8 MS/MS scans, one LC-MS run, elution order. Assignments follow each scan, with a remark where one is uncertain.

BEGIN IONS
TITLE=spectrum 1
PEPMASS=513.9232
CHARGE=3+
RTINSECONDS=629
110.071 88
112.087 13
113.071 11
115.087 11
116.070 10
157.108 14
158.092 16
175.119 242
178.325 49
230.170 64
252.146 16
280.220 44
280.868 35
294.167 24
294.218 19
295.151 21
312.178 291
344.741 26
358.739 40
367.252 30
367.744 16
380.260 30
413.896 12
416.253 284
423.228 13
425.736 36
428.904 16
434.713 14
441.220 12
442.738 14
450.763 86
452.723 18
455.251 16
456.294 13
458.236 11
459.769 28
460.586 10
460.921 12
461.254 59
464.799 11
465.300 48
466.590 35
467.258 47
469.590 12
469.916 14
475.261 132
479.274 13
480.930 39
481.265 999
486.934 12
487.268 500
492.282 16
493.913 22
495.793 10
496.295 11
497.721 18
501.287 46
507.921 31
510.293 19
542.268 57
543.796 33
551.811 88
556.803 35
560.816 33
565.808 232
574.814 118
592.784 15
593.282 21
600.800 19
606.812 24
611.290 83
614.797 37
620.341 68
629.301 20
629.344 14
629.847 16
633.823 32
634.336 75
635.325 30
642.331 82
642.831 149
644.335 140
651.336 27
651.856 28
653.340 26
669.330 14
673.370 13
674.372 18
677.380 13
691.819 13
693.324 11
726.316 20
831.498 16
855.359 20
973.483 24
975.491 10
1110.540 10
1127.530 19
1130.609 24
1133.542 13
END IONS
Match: [+229.1629]-K[+229.1629]EDS[+79.9663]TEHR, probability 99%
Formula: C55[13C]8H105N16[15N]2O24P; Intensity explained: 51%; Measured neutral mass: 1538.748 Da; Order not shown by the fragments: none
What each peak is: precursor-H3PO4+++ = 481.265 | y2 = 312.178 | b3++ = 416.253 | y1 = 175.119 | b6-H3PO4++ = 565.808 | imm(H) = 110.071 | b4-H3PO4++ = 450.763 | y5-H3PO4 = 611.290 | b7-H3PO4++ = 634.336 | intact tag = 230.170 | y4 = 542.268 | b5-H3PO4++ = 501.287 | b2++ = 358.739 | b6++ = 614.797 | precursor-H2O+++ = 507.921 | b6-H3PO4 = 1130.609 | y2-H2O = 294.167 | y2-NH3 = 295.151 | y7-H3PO4 = 855.359 | y6-H3PO4 = 726.316 | b1++ = 294.218 | y1-NH3 = 158.092 | b3 = 831.498 | y1-H2O = 157.108 | imm(R-NH3) = 112.087 | y3 = 441.220

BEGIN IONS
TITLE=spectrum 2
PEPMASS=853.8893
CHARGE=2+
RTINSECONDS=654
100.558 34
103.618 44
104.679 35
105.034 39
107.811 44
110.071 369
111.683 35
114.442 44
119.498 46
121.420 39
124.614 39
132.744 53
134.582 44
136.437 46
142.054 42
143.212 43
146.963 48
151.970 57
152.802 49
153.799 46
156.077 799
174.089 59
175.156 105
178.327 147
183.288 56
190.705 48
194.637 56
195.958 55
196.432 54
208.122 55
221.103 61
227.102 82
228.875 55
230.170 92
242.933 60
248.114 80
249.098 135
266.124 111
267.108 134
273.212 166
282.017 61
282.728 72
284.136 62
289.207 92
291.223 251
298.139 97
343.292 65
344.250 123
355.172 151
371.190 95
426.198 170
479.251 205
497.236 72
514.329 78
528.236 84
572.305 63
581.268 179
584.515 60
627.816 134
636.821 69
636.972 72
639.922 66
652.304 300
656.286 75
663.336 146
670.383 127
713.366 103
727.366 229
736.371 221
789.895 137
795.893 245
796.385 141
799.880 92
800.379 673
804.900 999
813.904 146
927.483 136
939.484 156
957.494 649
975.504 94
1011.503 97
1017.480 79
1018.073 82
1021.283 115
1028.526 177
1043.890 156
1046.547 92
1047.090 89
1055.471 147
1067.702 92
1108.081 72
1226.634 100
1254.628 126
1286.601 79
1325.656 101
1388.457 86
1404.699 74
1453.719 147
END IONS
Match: [+229.1629]-RQSS[+79.9663]TADAPEAQH, probability 65%; or [+229.1629]-RQS[+79.9663]STADAPEAQH, probability 20%; or [+229.1629]-RQSST[+79.9663]ADAPEAQH, probability 15%
Positional isomers that this scan does not fully resolve.
Measured neutral mass: 1705.764 Da
What each peak is (best match): precursor-H3PO4++ = 804.900 | y1 = 156.077 | b7-H3PO4 = 957.494 | imm(H) = 110.071 | y6 = 652.304 | b12-H3PO4++ = 727.366 | b7-H3PO4++ = 479.251 | y5 = 581.268 | b8-H3PO4 = 1028.526 | int(PEAQ) = 426.198 | y3 = 355.172 | b7 = 1055.471 | b12-H3PO4 = 1453.719 | b11-H3PO4++ = 663.336 | y2-NH3 = 267.108 | b10-H3PO4++ = 627.816 | b4-H3PO4 = 670.383 | b10-H3PO4 = 1254.628 | y2-H2O = 266.124 | b11-H3PO4 = 1325.656 | int(APE) = 298.139 | intact tag = 230.170 | b7++ = 528.236 | int(PE) = 227.102 | b2 = 514.329 | y2 = 284.136

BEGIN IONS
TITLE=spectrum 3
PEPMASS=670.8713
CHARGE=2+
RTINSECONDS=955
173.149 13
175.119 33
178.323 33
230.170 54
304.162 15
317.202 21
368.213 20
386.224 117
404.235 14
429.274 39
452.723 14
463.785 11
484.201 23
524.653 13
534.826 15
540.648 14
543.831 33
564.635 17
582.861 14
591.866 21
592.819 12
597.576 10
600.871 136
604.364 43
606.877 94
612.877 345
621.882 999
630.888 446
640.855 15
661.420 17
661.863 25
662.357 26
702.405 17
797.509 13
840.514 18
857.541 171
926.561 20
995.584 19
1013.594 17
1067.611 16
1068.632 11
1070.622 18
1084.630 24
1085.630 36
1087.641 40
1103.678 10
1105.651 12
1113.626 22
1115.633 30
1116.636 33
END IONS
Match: [+229.1629]-SS[+79.9663]PVK[+229.1629]ER, probability 99%
Formula: C49[13C]8H100N13[15N]2O19P; Intensity explained: 50%; Measured neutral mass: 1339.728 Da; Order not shown by the fragments: P3-V4
What each peak is: precursor-H3PO4++ = 621.882 | y5 = 857.541 | b2-H3PO4 = 386.224 | intact tag = 230.170 | y5++ = 429.274 | y1 = 175.119 | precursor-NH3++ = 662.357 | precursor-H2O++ = 661.863 | b2 = 484.201 | b1 = 317.202 | y6-H3PO4 = 926.561 | y5-NH3 = 840.514 | y3 = 661.420 | b6-H3PO4++ = 534.826 | y2 = 304.162 | y6-H3PO4++ = 463.785

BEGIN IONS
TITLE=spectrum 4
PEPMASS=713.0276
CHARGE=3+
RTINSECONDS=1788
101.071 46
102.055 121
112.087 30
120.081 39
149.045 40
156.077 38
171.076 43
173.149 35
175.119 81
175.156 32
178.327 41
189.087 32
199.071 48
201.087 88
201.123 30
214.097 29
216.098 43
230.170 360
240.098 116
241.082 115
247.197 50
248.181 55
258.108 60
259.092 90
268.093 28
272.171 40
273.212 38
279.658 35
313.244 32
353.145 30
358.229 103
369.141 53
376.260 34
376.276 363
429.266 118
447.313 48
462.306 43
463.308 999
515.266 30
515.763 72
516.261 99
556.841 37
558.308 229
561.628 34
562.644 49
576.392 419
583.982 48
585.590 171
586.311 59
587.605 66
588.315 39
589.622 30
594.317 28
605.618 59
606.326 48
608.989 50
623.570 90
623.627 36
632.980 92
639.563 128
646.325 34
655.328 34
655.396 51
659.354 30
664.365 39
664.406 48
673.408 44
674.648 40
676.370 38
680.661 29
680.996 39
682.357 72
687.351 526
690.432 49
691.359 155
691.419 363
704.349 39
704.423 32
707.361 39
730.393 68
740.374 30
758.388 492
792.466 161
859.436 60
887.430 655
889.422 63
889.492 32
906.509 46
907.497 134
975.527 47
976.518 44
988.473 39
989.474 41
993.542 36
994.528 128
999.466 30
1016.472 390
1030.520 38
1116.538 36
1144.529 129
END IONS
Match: [+229.1629]-QAEEAEEQSNTN[+0.9840]LSK[+229.1629], probability 98%
Formula: C82[13C]8H147N21[15N]2O36; Intensity explained: 66%; Measured neutral mass: 2136.061 Da; Order not shown by the fragments: none
What each peak is: y2 = 463.308 | b6 = 887.430 | b4 = 687.351 | b5 = 758.388 | y3 = 576.392 | b7 = 1016.472 | y4 = 691.419 | y1 = 376.276 | intact tag = 230.170 | b3 = 558.308 | y5 = 792.466 | b8 = 1144.529 | imm(E) = 102.055 | b2 = 429.266 | int(EQ-H2O) = 240.098 | int(EE-H2O) = 241.082 | b1 = 358.229 | int(EE) = 259.092 | int(AE) = 201.087 | a5 = 730.393 | a6 = 859.436 | int(EQ) = 258.108 | y7-H2O = 975.527 | y6 = 906.509 | imm(Q) = 101.071 | y4-H2O = 673.408 | y7-NH3 = 976.518 | int(QS) = 216.098 | a7 13C = 989.474 | a7 = 988.473 | a8 = 1116.538 | y7 = 993.542 | int(LS) = 201.123 | b5-H2O = 740.374 | a4 = 659.354

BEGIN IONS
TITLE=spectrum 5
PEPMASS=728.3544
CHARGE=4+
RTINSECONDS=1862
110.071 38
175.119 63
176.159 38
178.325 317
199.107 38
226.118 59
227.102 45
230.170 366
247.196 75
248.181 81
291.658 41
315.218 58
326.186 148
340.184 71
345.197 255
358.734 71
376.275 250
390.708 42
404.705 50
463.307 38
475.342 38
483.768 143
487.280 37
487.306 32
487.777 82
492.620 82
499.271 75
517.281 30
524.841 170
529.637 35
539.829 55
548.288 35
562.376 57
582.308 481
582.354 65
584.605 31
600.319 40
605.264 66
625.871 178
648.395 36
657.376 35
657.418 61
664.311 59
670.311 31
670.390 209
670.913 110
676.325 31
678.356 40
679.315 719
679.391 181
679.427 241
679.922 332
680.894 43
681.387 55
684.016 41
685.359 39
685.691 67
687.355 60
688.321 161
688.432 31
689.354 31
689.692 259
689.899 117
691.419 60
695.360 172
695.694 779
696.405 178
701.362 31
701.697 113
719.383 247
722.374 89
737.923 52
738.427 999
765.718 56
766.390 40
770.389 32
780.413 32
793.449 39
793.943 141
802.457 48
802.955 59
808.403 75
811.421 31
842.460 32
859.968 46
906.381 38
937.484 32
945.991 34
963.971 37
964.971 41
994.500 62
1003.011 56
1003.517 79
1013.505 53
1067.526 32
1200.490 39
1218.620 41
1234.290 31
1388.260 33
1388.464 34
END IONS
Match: [+229.1629]-DPGT[+79.9663]PENGN[+0.9840]DQPQSDK[+229.1629]ESVK[+229.1629], probability 45%; or [+229.1629]-DPGT[+79.9663]PEN[+0.9840]GNDQPQSDK[+229.1629]ESVK[+229.1629], probability 40%
Measured neutral mass: 2909.388 Da
What each peak is (best match): y9++ = 738.427 | b4-H3PO4 = 582.308 | intact tag = 230.170 | b1 = 345.197 | y1 = 376.275 | y7++ = 625.871 | y5++ = 524.841 | y10-NH3++ = 793.943 | y8++ = 689.899 | y9+++ = 492.620 | y14++ 13C = 1003.517 | b3 = 499.271 | b6-H3PO4 = 808.403 | y6++ = 582.354 | y14-NH3++ = 994.500 | y4 = 691.419 | y10++ 13C = 802.955 | y3 = 562.376 | y14++ = 1003.011 | y8-NH3++ = 681.387 | y10++ = 802.457 | y11++ = 859.968 | y8-H2O++ = 680.894 | y10-H2O++ = 793.449 | b6 = 906.381 | y2 = 475.342 | y13++ = 945.991 | y13-NH3++ = 937.484

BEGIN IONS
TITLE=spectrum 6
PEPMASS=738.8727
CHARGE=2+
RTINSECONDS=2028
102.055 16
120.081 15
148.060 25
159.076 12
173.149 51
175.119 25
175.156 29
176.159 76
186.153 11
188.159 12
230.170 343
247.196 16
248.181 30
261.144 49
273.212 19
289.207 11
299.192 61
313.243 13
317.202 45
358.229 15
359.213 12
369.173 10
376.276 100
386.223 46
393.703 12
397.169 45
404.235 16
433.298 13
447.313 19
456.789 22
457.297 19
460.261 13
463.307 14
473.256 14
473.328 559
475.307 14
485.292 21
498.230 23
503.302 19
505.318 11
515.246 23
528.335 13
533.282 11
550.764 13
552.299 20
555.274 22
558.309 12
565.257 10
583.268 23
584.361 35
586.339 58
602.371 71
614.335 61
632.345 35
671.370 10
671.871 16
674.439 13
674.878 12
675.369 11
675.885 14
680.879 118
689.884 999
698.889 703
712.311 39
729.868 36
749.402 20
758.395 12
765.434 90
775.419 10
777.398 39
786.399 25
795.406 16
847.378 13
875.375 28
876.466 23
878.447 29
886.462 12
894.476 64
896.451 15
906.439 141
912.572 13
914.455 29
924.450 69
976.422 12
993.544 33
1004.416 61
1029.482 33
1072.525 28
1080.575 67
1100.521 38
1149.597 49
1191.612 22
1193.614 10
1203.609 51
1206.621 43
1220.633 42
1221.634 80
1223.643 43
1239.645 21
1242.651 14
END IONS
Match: [+229.1629]-S[+79.9663]SVEYEPK[+229.1629], probability 98%
Formula: C57[13C]8H104N11[15N]2O23P; Intensity explained: 54%; Measured neutral mass: 1475.731 Da; Order not shown by the fragments: none
What each peak is: precursor-H3PO4++ = 689.884 | y2 = 473.328 | intact tag = 230.170 | b6-H3PO4 = 906.439 | y1 = 376.276 | y4 = 765.434 | y3 = 602.371 | y7 = 1080.575 | y5 = 894.476 | b4-H3PO4 = 614.335 | b6 = 1004.416 | b2-H3PO4 = 386.223 | b1 = 397.169 | b5-H3PO4 = 777.398 | b4 = 712.311 | precursor-H2O++ = 729.868 | y3-H2O = 584.361 | y6 = 993.544 | b5 = 875.375 | y5-H2O = 876.466 | b3 = 583.268 | a3 = 555.274 | b3-H3PO4 = 485.292 | imm(E) = 102.055 | a5 = 847.378 | a6 = 976.422 | a1 = 369.173 | b3-H2O = 565.257

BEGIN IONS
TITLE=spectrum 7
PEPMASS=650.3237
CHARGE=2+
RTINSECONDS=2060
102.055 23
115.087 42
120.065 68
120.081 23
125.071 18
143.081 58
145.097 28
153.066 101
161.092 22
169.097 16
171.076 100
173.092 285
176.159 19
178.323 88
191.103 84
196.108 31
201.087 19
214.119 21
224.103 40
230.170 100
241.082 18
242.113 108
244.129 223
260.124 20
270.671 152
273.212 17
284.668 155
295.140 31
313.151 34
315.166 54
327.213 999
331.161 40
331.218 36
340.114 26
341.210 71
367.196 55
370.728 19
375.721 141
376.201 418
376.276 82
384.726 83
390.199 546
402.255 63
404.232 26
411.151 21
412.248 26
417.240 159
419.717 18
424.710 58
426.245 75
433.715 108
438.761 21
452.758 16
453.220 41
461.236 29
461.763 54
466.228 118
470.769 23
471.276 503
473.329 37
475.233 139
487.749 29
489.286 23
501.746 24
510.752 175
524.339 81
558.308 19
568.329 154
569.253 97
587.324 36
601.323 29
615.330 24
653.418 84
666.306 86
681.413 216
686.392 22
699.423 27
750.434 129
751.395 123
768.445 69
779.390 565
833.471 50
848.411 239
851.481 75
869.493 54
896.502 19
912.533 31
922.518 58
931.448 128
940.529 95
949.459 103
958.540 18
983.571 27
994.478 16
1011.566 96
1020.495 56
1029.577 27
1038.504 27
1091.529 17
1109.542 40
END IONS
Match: [+229.1629]-TAS[+79.9663]PLSTAAAT, probability 99%
Formula: C49[13C]4H92N12[15N]O22P; Intensity explained: 40%; Measured neutral mass: 1298.633 Da; Order not shown by the fragments: S6-A8
What each peak is: b5 = 779.390 | b3-H3PO4 = 471.276 | y2-H2O = 173.092 | b6-H2O = 848.411 | y3-H2O = 244.129 | b5-H3PO4 = 681.413 | b4-H3PO4 = 568.329 | a5 = 751.395 | int(STA-H2O) = 242.113 | b7-H2O = 949.459 | intact tag = 230.170 | b3 = 569.253 | b9-H3PO4 = 1011.566 | b8-H3PO4 = 940.529 | b4 = 666.306 | y2 = 191.103 | b6-H3PO4 = 768.445 | y1 = 120.065 | b2 = 402.255 | b8-H2O = 1020.495 | y4-H2O = 315.166 | b7-H3PO4 = 869.493 | b9 = 1109.542 | int(STAA) = 331.161 | b1 = 331.218 | b8 = 1038.504 | y1-H2O = 102.055 | int(AAA) = 214.119 | int(STA) = 260.124 | b9-H2O = 1091.529

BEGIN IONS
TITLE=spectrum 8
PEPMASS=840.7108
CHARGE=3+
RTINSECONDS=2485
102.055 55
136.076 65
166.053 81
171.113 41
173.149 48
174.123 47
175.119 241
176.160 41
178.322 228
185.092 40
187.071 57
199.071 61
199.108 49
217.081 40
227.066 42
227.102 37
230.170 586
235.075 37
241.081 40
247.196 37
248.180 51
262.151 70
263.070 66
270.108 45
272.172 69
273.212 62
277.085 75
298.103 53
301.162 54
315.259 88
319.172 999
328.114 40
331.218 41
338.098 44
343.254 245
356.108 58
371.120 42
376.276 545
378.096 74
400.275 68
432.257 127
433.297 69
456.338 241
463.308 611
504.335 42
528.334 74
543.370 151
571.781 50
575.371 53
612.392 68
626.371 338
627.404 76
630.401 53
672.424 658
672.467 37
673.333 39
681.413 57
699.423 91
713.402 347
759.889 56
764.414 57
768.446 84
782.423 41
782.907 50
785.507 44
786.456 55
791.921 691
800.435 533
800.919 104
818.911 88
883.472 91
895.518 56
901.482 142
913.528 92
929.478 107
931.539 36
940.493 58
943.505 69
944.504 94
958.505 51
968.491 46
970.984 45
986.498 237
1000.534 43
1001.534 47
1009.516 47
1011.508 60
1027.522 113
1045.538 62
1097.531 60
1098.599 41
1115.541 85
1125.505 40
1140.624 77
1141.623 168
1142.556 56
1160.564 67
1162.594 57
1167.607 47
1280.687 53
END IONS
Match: [+229.1629]-IISSS[+79.9663]SDGSN[+0.9840]M[+15.9949]EGESSYSK[+229.1629], probability 55%; or [+229.1629]-IISSS[+79.9663]SDGSNM[+15.9949]EGESSYSK[+229.1629] isolated at M+1, probability 20%; or [+229.1629]-IISSSS[+79.9663]DGSNM[+15.9949]EGESSYSK[+229.1629] isolated at M+1, probability 15%
Measured neutral mass: 2519.111 Da
What each peak is (best match): y2 = 463.308 | intact tag = 230.170 | y1 = 376.276 | y5 = 800.435 | y4 = 713.402 | y3 = 626.371 | b1 = 343.254 | b2 = 456.338 | y7 = 986.498 | b3 = 543.370 | b7-H3PO4 = 901.482 | y6 = 929.478 | b5-H3PO4 = 699.423 | a1 = 315.259 | y8 = 1115.541 | b4-H2O = 612.392 | b10-H3PO4 = 1160.564 | imm(Y) = 136.076 | b9-H3PO4 = 1045.538 | y8-H2O = 1097.531 | imm(E) = 102.055 | b6-H3PO4 = 786.456 | b4 = 630.401 | b8-H3PO4 = 958.505 | y7-H2O = 968.491 | y5-H2O = 782.423 | b9-H2O = 1125.505

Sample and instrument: Sample source (organism): Mus musculus. Recorded for this sample: strain: C57BL/6J; material: quadriceps muscle; extract: TiO2 phosphopeptide enrichment (acetyl-lysine flow-through); sex: male; mixed groups: young, aged, aged + Corylin, pooled reference. Proteolytic enzyme: trypsin. Acquired on Orbitrap Fusion Lumos.